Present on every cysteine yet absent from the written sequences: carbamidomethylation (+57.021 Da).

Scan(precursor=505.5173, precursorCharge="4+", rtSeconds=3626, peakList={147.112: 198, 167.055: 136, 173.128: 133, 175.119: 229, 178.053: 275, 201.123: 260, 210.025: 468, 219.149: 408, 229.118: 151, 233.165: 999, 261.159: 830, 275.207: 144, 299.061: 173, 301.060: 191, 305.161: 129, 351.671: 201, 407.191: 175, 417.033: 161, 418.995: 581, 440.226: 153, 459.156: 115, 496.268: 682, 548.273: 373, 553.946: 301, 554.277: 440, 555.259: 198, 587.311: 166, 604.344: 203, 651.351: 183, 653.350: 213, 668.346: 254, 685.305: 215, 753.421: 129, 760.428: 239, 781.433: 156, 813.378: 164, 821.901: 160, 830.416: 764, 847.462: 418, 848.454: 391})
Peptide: IFVPARNNMQ[Deamidated]SGVNNTKK (prob. 20%); alternatively IFVPARN[Deamidated]NMQSGVNNTKK (prob. 10%); alternatively IFVPARNN[Deamidated]MQSGVNNTKK (prob. 10%)
Observed mass: 2018.040 Da
Identified fragments for the leading candidate:
| m/z | ion |
|---|---|
| 233.165 | a2 |
| 261.159 | b2 |
| 830.416 | y15^2 |
| 554.277 | y10^2 |
| 847.462 | y8 |
| 553.946 | y15^3 |
| 760.428 | y7 |
| 604.344 | y5 |
| 147.112 | y1 |
| 587.311 | y5-NH3 |
| 821.901 | y15-NH3^2 |
| 781.433 | b7-NH3 |
| 275.207 | y2 |

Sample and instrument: Species listed for the study: Homo sapiens and Mus musculus. Proteins were digested with trypsin. Instrument of acquisition: Q Exactive.